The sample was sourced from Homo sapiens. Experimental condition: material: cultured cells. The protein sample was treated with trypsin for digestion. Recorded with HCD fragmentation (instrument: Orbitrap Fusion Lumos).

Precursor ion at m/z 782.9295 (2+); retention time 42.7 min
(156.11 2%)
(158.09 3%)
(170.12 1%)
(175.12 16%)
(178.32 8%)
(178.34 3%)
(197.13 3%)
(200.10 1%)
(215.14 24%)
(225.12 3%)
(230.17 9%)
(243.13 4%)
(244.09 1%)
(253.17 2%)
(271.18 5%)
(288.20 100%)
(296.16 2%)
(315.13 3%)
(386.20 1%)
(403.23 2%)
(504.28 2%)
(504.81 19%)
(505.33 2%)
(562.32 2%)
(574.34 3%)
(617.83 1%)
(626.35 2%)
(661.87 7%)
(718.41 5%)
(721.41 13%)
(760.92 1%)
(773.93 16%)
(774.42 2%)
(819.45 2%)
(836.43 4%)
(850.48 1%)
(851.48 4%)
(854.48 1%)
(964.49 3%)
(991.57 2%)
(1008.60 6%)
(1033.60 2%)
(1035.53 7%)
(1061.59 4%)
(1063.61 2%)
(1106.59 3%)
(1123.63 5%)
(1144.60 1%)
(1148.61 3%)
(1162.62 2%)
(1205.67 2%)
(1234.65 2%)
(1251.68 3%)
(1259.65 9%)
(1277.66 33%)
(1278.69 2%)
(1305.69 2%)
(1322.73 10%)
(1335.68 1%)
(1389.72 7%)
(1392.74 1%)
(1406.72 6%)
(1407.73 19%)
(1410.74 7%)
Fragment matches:
m/z 175.12: y1
m/z 288.20: y2
m/z 403.23: y3
m/z 504.28: y4
m/z 1008.60: y6
m/z 504.81: y6²⁺
m/z 1123.63: y7
m/z 562.32: y7²⁺
m/z 1251.68: y8
m/z 626.35: y8²⁺
m/z 1322.73: y9
m/z 661.87: y9²⁺
m/z 718.41: y10²⁺
m/z 243.13: b2
m/z 1061.59: b7
m/z 1162.62: b8
m/z 1277.66: b9
m/z 158.09: y1-NH3
m/z 271.18: y2-NH3
m/z 386.20: y3-NH3
m/z 991.57: y6-NH3
m/z 1106.59: y7-NH3
m/z 1234.65: y8-NH3
m/z 617.83: y8-NH3²⁺
m/z 1305.69: y9-NH3
m/z 225.12: b2-H2O
m/z 296.16: b3-H2O
m/z 1259.65: b9-H2O
m/z 215.14: a2
m/z 773.93: parent-H2O²⁺
m/z 774.42: parent-NH3²⁺
m/z 200.10: AQ internal
m/z 244.09: QD internal
m/z 315.13: AQD internal
m/z 574.34: K(tmt)TD internal
m/z 721.41: DFK(tmt)T internal
m/z 230.17: intact tag
Peptide: EIAQDFK(tmt)TDLR
Confidence: 0.99
Mods: a TMT 6/10/11-plex tag on K7
Molecular formula: C66[13C]4H114N17[15N]O22
Bonds covered: 9 of 10
Measured neutral mass: 1563.844 Da